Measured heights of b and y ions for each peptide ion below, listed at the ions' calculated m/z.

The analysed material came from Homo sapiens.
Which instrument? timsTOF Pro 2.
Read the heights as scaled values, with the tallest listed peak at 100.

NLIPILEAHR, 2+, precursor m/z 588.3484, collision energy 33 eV
[835.478 100] <y(7)>
[512.258 78] <y(4)>
[383.215 53] <y(3)>
[625.342 49] <y(5)>
[738.426 47] <y(6)>
[228.134 36] <b(2)>
[312.178 26] <y(2)>
[1001.578 26] <b(9)>
[341.218 25] <b(3)>
[948.562 18] <y(8)>

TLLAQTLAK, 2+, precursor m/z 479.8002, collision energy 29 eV
[744.461 100] <y(7)>
[631.377 69] <y(6)>
[218.150 47] <y(2)>
[331.234 38] <y(3)>
[432.282 19] <y(4)>

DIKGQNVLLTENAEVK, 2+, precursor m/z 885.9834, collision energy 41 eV
[357.213 100] <b(3)>
[446.261 89] <y(4)>
[375.224 83] <y(3)>
[1115.631 79] <y(10)>
[1525.786 73] <b(14)>
[542.293 72] <b(5)>
[1082.620 70] <b(10)>
[414.235 68] <b(4)>
[1414.754 59] <y(13)>
[755.405 56] <b(7)>
[790.394 56] <y(7)>
[656.336 49] <b(6)>
[903.478 49] <y(8)>
[1016.562 48] <y(9)>
[1229.674 41] <y(11)>
[981.573 39] <b(9)>
[1396.743 34] <b(13)>
[560.304 32] <y(5)>
[1624.854 17] <b(15)>
[689.346 14] <y(6)>
[868.489 14] <b(8)>
[1542.849 14] <y(14)>

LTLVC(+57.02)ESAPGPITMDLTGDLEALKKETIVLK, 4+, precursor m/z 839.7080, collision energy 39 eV
[1059.590 100] <y(19)^2>
[943.546 96] <y(17)^2>
[874.434 94] <b(8)>
[958.630 74] <y(8)>
[359.265 70] <y(3)>
[1241.695 69] <y(23)^2>
[716.365 67] <b(6)>
[587.322 56] <b(5)>
[1193.169 56] <y(22)^2>
[692.942 56] <y(12)^2>
[886.032 53] <y(16)^2>
[1028.508 50] <b(10)>
[830.535 40] <y(7)>
[829.490 37] <y(15)^2>
[1125.561 31] <b(11)>
[1116.132 30] <y(20)^2>
[427.292 26] <b(4)>
[778.967 25] <y(14)^2>
[702.440 24] <y(6)>
[1320.730 23] <y(25)^2>
[1142.751 22] <y(10)>
[536.360 21] <y(9)^2>
[1009.066 19] <y(18)^2>
[571.879 14] <y(10)^2>
[1271.793 13] <y(11)>
[1164.658 12] <y(21)^2>
[1657.974 11] <y(15)>
[328.223 10] <b(3)>
[1392.214 10] <b(26)^2>
[1556.926 10] <y(14)>
[971.487 9] <b(9)>

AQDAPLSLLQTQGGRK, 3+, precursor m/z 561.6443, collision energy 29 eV
[649.383 100] <y(12)^2>
[544.315 98] <y(10)^2>
[646.363 94] <y(6)>
[417.257 81] <y(4)>
[684.902 64] <y(13)^2>
[742.415 57] <y(14)^2>
[774.422 55] <y(7)>
[600.857 41] <y(11)^2>
[887.506 39] <y(8)>
[545.315 37] <y(5)>
[315.130 35] <b(3)>
[1000.590 30] <y(9)>
[1087.622 27] <y(10)>
[683.336 21] <b(7)>
[386.167 19] <b(4)>
[796.420 19] <b(8)>
[500.799 13] <y(9)^2>
[1200.706 11] <y(11)>
[1297.759 11] <y(12)>
[596.304 5] <b(6)>
[360.235 5] <y(3)>

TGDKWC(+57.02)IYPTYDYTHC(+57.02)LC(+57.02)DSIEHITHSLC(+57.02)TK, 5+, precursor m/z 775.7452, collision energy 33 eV
[748.308 100] <b(6)>
[861.392 78] <b(7)>
[1245.546 60] <y(20)^2>
[713.361 49] <y(12)^2>
[745.366 49] <y(6)>
[1055.977 49] <y(17)^2>
[373.187 42] <y(6)^2>
[374.658 41] <b(6)^2>
[423.711 36] <y(7)^2>
[431.200 36] <b(7)^2>
[548.782 32] <y(9)^2>
[846.414 27] <y(7)>
[951.412 26] <b(15)^2>
[512.732 16] <b(8)^2>
[408.191 11] <y(3)>
[1024.456 11] <b(8)>
[1096.557 11] <y(9)>

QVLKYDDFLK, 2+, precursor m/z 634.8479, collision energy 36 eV
[1041.562 100] <y(8)>
[928.477 96] <y(7)>
[341.218 87] <b(3)>
[800.383 86] <y(6)>
[522.292 68] <y(4)>
[637.319 59] <y(5)>
[228.134 53] <b(2)>
[407.265 52] <y(3)>
[469.313 52] <b(4)>
[260.197 28] <y(2)>
[862.430 12] <b(7)>
[632.377 11] <b(5)>
[747.404 11] <b(6)>
[1122.583 10] <b(9)>

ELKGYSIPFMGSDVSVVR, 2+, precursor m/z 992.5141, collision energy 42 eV
[243.134 100] <b(2)>
[1193.598 95] <y(11)>
[791.430 89] <b(7)>
[1223.613 66] <b(11)>
[591.314 64] <b(5)>
[1393.714 62] <y(13)>
[678.346 55] <b(6)>
[1166.591 48] <b(10)>
[1556.778 48] <y(14)>
[559.356 45] <y(5)>
[371.229 36] <b(3)>
[1035.551 36] <b(9)>
[1425.672 36] <b(13)>
[373.256 17] <y(3)>
[1613.799 17] <y(15)>
[428.250 16] <b(4)>
[818.437 16] <y(8)>
[1306.682 16] <y(12)>

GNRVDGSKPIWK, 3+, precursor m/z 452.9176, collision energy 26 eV
[408.242 100] <y(7)^2>
[333.192 81] <y(2)>
[814.417 74] <b(8)>
[543.329 50] <y(4)>
[427.241 49] <b(4)>
[542.268 27] <b(5)>
[599.290 11] <b(6)>
[686.322 11] <b(7)>

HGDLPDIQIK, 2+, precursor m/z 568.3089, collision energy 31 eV
[423.199 100] <b(4)>
[501.340 92] <y(4)>
[998.552 80] <y(9)>
[635.278 68] <b(6)>
[713.419 20] <y(6)>

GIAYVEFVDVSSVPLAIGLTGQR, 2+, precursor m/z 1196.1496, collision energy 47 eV
[879.461 100] <b(8)>
[1025.610 96] <y(10)>
[461.247 83] <y(4)>
[1298.743 74] <y(13)>
[1180.589 70] <b(11)>
[631.352 66] <y(6)>
[1093.556 63] <b(10)>
[574.331 59] <y(5)>
[780.393 54] <b(7)>
[504.282 45] <b(5)>
[633.324 45] <b(6)>
[405.213 43] <b(4)>
[744.436 41] <y(7)>
[1211.711 39] <y(12)>
[1397.811 38] <y(14)>
[1512.838 37] <y(15)>
[1611.906 35] <y(16)>
[815.473 33] <y(8)>
[1124.679 20] <y(11)>
[1366.689 19] <b(13)>
[1576.826 10] <b(15)>
[360.199 10] <y(3)>
[1267.620 10] <b(12)>
[1647.863 10] <b(16)>
[994.488 9] <b(9)>